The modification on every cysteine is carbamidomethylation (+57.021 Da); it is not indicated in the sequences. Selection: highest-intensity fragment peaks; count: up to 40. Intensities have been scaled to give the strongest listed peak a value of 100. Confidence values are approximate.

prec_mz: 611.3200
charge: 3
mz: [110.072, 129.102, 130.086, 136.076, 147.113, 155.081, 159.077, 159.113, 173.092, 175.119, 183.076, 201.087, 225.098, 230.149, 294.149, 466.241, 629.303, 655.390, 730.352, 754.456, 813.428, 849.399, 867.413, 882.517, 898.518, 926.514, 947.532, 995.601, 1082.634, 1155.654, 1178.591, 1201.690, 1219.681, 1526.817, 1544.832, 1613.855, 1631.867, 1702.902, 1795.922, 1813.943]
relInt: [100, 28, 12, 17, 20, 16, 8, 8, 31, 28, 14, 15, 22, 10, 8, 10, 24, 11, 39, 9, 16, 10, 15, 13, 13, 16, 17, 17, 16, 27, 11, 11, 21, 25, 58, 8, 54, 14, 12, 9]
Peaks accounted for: {"y1": 175.119, "y3": 466.241, "y4": 629.303, "y5": 730.352, "y6": 867.413, "y9": 1178.591, "y12": 1544.832, "y13": 1631.867, "y14": 1702.902, "b2": 201.087, "y6-H2O": 849.399, "y12-H2O": 1526.817, "y13-H2O": 1613.855, "b2-H2O": 183.076, "b9-H2O": 947.532, "a2": 173.092, "AS internal": 159.077, "immonium H": 110.072, "immonium Y": 136.076}
Plausible peptides: {"EASPIRPITHTYQYR": "99%"}
Chemical formula: C82H126N24O24
Mass error: +0.3 ppm
Matched intensity: 61%
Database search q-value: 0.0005
Precursor neutral mass: 1830.938 Da
Order taken from the database: P4-R6, P7-T9, Q13-Y14

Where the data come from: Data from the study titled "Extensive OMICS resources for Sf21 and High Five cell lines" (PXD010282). Species listed for the study: Spodoptera frugiperda and Trichoplusia ni. Sample conditions: strain: Sf21; material: cells; extract: tryptic peptides, high pH reversed-phase prefractionated; method: MaxQuant Andromeda peak list, HCD FTMS. Digestion enzyme: trypsin. Peaks come from MaxQuant's processed lists, in which most multiply charged fragments are given as 1+.